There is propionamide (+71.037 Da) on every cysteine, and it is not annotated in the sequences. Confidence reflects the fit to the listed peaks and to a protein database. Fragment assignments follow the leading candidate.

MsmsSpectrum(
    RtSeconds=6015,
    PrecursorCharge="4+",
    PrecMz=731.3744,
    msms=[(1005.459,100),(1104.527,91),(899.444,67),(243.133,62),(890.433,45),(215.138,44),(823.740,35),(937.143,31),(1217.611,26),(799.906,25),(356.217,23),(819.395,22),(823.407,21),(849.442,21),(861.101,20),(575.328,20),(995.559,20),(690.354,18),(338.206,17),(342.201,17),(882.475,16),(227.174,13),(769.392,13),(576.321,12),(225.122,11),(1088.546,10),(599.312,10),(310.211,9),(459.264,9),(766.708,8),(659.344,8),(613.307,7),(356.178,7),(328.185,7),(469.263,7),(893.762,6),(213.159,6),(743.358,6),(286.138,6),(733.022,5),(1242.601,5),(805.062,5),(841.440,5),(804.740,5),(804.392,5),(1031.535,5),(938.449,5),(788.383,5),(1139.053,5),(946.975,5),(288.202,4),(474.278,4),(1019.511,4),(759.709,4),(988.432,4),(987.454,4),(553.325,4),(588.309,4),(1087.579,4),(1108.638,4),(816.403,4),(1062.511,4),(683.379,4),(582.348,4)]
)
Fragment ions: none
ID: unidentified
Measured neutral mass: 2921.468 Da

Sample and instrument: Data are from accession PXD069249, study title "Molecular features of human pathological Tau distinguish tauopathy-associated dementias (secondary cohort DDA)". Taxonomy: Homo sapiens. Experimental condition: material: brain tissue, Brodmann area 39; extract: sarkosyl-insoluble fraction; clinical group: corticobasal degeneration. Enzyme used for proteolysis: trypsin. Fragmentation: HCD; instrument: Q Exactive HF.